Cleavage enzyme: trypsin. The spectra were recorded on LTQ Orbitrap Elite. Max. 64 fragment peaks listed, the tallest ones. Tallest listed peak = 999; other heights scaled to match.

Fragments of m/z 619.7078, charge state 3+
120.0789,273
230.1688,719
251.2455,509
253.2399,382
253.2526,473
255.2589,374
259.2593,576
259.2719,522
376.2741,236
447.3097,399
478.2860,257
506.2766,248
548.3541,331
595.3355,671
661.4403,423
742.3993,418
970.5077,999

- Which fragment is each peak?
  376.27 is y1 +K(+229.16) | 447.31 is y2 +A | 548.35 is y3 +T | 661.44 is y4 +L | 595.34 is b3 +(+229.16)-HLD | 742.40 is b4 +F | 970.51 is b6 +LD | 120.08 is imm F | 230.17 is cleaved tag

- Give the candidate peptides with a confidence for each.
  (+229.16)-HLDFLDILLTAK(+229.16), probable

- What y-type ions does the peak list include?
  y1, y2, y3 and y4.

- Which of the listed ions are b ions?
  b3, b4 and b6.